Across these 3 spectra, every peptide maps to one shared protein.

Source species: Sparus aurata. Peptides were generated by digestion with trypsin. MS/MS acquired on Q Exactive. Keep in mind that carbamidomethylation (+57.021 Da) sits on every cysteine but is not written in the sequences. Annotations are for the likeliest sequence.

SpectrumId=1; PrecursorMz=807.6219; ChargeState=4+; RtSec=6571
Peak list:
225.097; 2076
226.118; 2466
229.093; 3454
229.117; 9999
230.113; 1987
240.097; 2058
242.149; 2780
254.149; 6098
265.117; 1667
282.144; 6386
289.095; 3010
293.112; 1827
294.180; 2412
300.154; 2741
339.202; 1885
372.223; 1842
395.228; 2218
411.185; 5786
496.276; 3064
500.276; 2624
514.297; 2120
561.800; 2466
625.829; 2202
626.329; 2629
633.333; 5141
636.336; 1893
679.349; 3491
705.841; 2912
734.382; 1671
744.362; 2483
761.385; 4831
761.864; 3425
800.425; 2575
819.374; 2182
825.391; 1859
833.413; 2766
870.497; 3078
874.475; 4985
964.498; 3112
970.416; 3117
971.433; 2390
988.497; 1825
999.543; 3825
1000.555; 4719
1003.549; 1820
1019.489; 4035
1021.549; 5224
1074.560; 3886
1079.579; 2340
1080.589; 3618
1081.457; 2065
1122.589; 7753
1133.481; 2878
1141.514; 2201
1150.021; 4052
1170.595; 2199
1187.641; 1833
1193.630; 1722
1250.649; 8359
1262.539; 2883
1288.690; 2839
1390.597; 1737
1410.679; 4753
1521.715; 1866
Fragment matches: 294.180 y2 +FK | 395.228 y3 +T | 496.276 y4 +T | 633.333 y5 +H | 761.385 y6 +Q | 874.475 y7 +I | 1021.549 y8 +F | 1122.589 y9 +T | 561.800 y9^2+ | 1193.630 y10 +A | 1250.649 y11 +G | 625.829 y11^2+ | 1410.679 y12 +C | 705.841 y12^2+ | 1150.021 y19^2+ | 300.154 b3 +EAV | 744.362 y6-NH3 | 1521.715 y13-NH3 | 825.391 y14-NH3^2+ | 1141.514 y19-NH3^2+ | 282.144 b3-H2O | 411.185 b4-H2O | 225.097 internal SH | 229.117 internal VE | 230.113 internal GAT | 242.149 internal IQ | 265.117 internal EY-CO | 289.095 internal QC | 293.112 internal EY | 626.329 y11^2+ 13C
Proposed sequence: EAVEYLSHPEENYQQCGATFIQHTTFK
Conf.: 0.99

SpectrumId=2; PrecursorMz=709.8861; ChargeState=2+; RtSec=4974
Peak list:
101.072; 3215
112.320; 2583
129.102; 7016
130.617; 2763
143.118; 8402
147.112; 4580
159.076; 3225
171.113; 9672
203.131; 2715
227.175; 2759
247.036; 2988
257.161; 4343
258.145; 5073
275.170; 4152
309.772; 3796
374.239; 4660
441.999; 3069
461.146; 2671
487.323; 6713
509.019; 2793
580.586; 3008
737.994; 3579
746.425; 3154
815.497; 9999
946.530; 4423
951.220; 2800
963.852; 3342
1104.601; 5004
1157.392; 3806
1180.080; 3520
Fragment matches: 147.112 y1 +K | 275.170 y2 +Q | 374.239 y3 +V | 487.323 y4 +L | 815.497 y7 +SQI | 946.530 y8 +M | 1104.601 y10 +SA | 171.113 b2 +GL | 129.102 y1-H2O | 257.161 y2-H2O | 258.145 y2-NH3 | 143.118 a2 | 159.076 internal SA | 227.175 internal IL | 101.072 imm. Q
Proposed sequence: GLGSSAMSQILVQK
Conf.: 0.99

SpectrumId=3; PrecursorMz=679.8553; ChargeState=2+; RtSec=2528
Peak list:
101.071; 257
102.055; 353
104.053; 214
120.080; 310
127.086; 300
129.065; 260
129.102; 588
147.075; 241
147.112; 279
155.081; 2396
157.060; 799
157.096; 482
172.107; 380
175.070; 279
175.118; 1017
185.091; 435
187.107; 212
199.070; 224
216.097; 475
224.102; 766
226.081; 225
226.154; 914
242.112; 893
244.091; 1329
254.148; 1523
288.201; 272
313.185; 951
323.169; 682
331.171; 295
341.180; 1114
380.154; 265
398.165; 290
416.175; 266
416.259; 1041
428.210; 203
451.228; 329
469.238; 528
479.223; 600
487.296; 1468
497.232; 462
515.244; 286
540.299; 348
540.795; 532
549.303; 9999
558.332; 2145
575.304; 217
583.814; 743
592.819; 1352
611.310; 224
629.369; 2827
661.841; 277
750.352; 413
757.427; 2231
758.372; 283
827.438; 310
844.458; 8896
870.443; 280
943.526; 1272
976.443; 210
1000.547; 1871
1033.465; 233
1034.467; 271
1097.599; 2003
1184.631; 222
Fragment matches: 175.118 y1 +R | 288.201 y2 +L | 416.259 y4 +GA | 487.296 y5 +A | 558.332 y6 +A | 629.369 y7 +A | 757.427 y8 +Q | 844.458 y9 +S | 943.526 y10 +V | 1000.547 y11 +G | 1097.599 y12 +P | 549.303 y12^2+ | 1184.631 y13 +S | 592.819 y13^2+ | 175.070 b2 +SS | 416.175 b5 +SPG | 515.244 b6 +V | 827.438 y9-NH3 | 540.299 y12-H2O^2+ | 540.795 y12-NH3^2+ | 583.814 y13-H2O^2+ | 157.060 b2-H2O | 244.091 b3-H2O | 398.165 b5-H2O | 497.232 b6-H2O | 147.075 a2 | 127.086 internal PG-CO | 129.065 internal AG | 129.102 internal GV-CO | 155.081 internal PG | 157.096 internal GV | 185.091 internal SP | 187.107 internal VS | 216.097 internal SQ | 224.102 internal SPG-H2O | 242.112 internal SPG | 254.148 internal PGV | 313.185 internal AGAL | 341.180 internal SPGV | 469.238 internal PGVSQ | 101.071 imm. Q
Proposed sequence: SSSPGVSQAAAGALR
Conf.: 0.99
Probable second peptide in the scan: IRQETNQMGPEGGTLCSR [z=3] - 750.352 y7 | 870.443 b7 | 976.443 y9 | 1033.465 y10

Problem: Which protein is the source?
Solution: Plakophilin 1 (PKP1, A0A671YI06).

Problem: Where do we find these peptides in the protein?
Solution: EAVEYLSHPEENYQQCGATFIQHTTFK (250-276), SSSPGVSQAAAGALR (299-313), GLGSSAMSQILVQK (561-574).

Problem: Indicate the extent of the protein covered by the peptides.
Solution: 56 of the 727 residues, or 8%.